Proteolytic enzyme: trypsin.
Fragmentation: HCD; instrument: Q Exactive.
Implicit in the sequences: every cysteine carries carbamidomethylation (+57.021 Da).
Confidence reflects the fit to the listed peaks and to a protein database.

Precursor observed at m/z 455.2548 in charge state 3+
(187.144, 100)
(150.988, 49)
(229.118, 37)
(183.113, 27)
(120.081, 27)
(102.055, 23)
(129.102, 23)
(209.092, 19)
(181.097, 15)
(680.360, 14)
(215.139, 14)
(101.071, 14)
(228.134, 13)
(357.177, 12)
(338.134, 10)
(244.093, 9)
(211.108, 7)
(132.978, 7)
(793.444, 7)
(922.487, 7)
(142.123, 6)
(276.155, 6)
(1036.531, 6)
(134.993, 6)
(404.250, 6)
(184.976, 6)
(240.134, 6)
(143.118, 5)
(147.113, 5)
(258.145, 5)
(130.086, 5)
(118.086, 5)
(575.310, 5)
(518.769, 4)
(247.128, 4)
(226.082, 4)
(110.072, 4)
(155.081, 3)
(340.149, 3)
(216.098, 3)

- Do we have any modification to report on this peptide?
  No, there is none to report.

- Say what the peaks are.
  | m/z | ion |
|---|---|
| 102.055 | imm(E) |
| 120.081 | imm(F) |
| 129.102 | y1-H2O |
| 130.086 | y1-NH3 |
| 147.113 | y1 |
| 187.144 | a2 |
| 215.139 | b2 |
| 258.145 | y2-H2O |
| 276.155 | y2 |
| 357.177 | int. LNE |
| 404.250 | y3 |
| 518.769 | y8 2+ |
| 575.310 | y9 2+ |
| 680.360 | y5 |
| 793.444 | y6 |
| 922.487 | y7 |
| 1036.531 | y8 |

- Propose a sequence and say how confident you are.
  TILNEIFEKEK (confidence 99%)

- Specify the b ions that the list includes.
  b2.

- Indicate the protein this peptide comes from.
  UDP-glucose 4-epimerase (galE, C7GG02), residues 78 to 88; number of other genes with the same peptide: 1.

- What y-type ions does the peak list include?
  y1, y2, y3, y5, y6, y7, y8 and y9.

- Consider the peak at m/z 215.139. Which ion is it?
  At m/z 215.139: b2, corresponding to the first 2 residues (TI), charge 1+.